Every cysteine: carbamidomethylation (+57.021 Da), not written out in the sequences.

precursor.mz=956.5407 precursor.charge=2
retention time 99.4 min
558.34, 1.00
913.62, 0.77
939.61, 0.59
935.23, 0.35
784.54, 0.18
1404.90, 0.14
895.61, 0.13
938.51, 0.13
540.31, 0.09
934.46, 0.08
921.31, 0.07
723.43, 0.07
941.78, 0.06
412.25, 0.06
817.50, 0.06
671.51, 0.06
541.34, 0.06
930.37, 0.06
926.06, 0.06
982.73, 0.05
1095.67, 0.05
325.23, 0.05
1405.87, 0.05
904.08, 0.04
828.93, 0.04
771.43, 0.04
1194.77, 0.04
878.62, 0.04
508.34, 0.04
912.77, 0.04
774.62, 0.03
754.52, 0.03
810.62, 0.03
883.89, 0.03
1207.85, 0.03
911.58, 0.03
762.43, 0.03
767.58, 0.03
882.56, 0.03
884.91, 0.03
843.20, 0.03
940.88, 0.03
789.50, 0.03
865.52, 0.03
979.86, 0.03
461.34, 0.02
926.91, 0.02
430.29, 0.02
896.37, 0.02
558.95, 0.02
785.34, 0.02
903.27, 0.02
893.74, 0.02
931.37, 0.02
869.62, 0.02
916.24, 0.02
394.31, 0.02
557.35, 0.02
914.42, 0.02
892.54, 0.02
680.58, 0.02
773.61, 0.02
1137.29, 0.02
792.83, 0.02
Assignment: [+43.0058]-LVDHPLVIATPHLGASTK
Est. probability: 80%
Measured neutral mass: 1911.067 Da
Ions assigned:
558.34, 1.00 <y6-H2O>
913.62, 0.77 <n/a>
939.61, 0.59 <n/a>
935.23, 0.35 <n/a>
784.54, 0.18 <n/a>
1404.90, 0.14 <y14>
895.61, 0.13 <n/a>
938.51, 0.13 <n/a>
540.31, 0.09 <n/a>
934.46, 0.08 <n/a>
921.31, 0.07 <n/a>
723.43, 0.07 <n/a>
941.78, 0.06 <n/a>
412.25, 0.06 <n/a>
817.50, 0.06 <b7>
671.51, 0.06 <n/a>
541.34, 0.06 <n/a>
930.37, 0.06 <n/a>
926.06, 0.06 <n/a>
982.73, 0.05 <n/a>
1095.67, 0.05 <y11>
325.23, 0.05 <n/a>
1405.87, 0.05 <y14 isotope>
904.08, 0.04 <n/a>
828.93, 0.04 <n/a>
771.43, 0.04 <n/a>
1194.77, 0.04 <y12>
878.62, 0.04 <y17++>
508.34, 0.04 <b4>
912.77, 0.04 <n/a>
774.62, 0.03 <n/a>
754.52, 0.03 <n/a>
810.62, 0.03 <y8>
883.89, 0.03 <n/a>
1207.85, 0.03 <n/a>
911.58, 0.03 <y9>
762.43, 0.03 <n/a>
767.58, 0.03 <n/a>
882.56, 0.03 <n/a>
884.91, 0.03 <n/a>
843.20, 0.03 <n/a>
940.88, 0.03 <n/a>
789.50, 0.03 <a7>
865.52, 0.03 <n/a>
979.86, 0.03 <n/a>
461.34, 0.02 <n/a>
926.91, 0.02 <n/a>
430.29, 0.02 <n/a>
896.37, 0.02 <n/a>
558.95, 0.02 <n/a>
785.34, 0.02 <n/a>
903.27, 0.02 <n/a>
893.74, 0.02 <n/a>
931.37, 0.02 <n/a>
869.62, 0.02 <n/a>
916.24, 0.02 <n/a>
394.31, 0.02 <n/a>
557.35, 0.02 <n/a>
914.42, 0.02 <n/a>
892.54, 0.02 <n/a>
680.58, 0.02 <n/a>
773.61, 0.02 <n/a>
1137.29, 0.02 <n/a>
792.83, 0.02 <n/a>

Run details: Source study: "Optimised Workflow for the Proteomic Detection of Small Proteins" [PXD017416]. Organism of origin: Bacillus subtilis subsp. subtilis str. 168. Recorded for this sample: strain: 168 trp+; material: cells; extract: Lys-C digest; method: LTQ Orbitrap Elite, CID. The fragments were produced by CID. Low-resolution MS/MS; allow 0.5 m/z on fragment masses.